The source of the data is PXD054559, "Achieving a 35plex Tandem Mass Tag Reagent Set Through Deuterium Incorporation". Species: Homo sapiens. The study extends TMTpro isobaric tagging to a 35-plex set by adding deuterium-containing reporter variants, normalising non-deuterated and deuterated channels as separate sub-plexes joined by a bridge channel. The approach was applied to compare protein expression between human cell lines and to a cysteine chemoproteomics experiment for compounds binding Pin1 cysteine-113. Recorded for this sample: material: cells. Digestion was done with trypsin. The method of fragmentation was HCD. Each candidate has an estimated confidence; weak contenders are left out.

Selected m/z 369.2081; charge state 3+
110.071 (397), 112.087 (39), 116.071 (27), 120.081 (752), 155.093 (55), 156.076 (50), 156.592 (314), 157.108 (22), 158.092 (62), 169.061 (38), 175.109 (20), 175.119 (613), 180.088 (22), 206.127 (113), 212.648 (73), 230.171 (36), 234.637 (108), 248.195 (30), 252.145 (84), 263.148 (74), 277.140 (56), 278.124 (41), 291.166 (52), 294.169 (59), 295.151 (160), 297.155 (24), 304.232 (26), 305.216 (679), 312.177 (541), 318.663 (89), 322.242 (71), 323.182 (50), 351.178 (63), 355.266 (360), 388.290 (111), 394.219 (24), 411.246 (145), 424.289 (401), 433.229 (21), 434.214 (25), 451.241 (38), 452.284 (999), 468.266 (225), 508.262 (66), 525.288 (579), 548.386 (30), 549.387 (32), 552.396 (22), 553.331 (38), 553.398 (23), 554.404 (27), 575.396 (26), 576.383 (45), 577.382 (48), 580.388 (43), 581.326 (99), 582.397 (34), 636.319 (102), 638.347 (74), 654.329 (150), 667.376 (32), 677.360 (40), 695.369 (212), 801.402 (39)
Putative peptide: (+304.21)-FEGGVHR
Reliability: 99%
Next best: n/a
Calculated mass: 1104.6001 Da; Matched intensity: 82%; Bonds covered: 6 of 6; From protein: Peptide chain release factor 1-like, mitochondrial (MTRF1L, Q9UGC7); Protein positions: 195-201; Organism: Homo sapiens; Order not shown by the fragments: none
What each peak is: 175.119 y1; 312.177 y2; 156.592 y2^2; 411.246 y3; 206.127 y3^2; 468.266 y4; 234.637 y4^2; 525.288 y5; 263.148 y5^2; 654.329 y6; 452.284 b1; 581.326 b2; 638.347 b3; 695.369 b4; 157.108 y1-18; 158.092 y1-17; 294.169 y2-18; 295.151 y2-17; 394.219 y3-17; 451.241 y4-17; 508.262 y5-17; 636.319 y6-18; 318.663 y6-18^2; 677.360 b4-18; 424.289 a1; 553.331 a2; 667.376 a4; 351.178 internal GGVH; 110.071 imm H; 112.087 imm R-17; 120.081 imm F; 305.216 whole tag